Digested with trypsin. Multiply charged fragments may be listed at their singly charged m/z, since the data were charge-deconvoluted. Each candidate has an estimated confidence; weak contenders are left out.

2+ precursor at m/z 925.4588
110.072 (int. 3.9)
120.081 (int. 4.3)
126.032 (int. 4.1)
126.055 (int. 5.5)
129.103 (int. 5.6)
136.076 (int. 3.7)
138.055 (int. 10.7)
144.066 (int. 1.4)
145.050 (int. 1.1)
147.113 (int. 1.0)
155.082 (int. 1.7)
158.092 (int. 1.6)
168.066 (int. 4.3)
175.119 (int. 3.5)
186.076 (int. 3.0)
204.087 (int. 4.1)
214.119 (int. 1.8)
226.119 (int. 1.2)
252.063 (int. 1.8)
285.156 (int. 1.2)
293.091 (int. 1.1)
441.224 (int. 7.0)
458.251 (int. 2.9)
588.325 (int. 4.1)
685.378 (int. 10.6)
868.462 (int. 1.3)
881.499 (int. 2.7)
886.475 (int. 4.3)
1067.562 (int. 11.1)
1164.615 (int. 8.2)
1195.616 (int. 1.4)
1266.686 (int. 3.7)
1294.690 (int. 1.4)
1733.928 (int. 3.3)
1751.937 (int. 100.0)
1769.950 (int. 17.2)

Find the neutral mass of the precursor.
The neutral mass is 1848.903 Da, from (m/z − 1.00728) × 2.

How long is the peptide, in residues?
Residue count: 15.

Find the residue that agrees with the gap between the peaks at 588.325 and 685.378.
The spacing of 97.053 matches proline (P), whose residue mass is 97.053.

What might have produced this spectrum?
VNAFRPLT(ph)ADQVPWR (99%)

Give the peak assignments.
175.119 = y1+, 458.251 = y3+, 214.119 = b2+, 285.156 = b3+, 588.325 = b5+, 685.378 = b6+, 158.092 = y1-NH3+, 441.224 = y3-NH3+, 1164.615 = y10-H3PO4+, 881.499 = b8-H3PO4+, 1067.562 = b10-H3PO4+, 1195.616 = b11-H3PO4+, 1294.690 = b12-H3PO4+, 120.081 = imm F

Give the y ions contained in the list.
y1 and y3.

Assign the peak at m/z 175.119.
That's y1+ at m/z 175.119, in other words the last residue (R), charge 1+.

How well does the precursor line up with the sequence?
The m/z should be 925.4591 in theory, so the error is -0.3 ppm.

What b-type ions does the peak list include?
b2, b3, b5 and b6.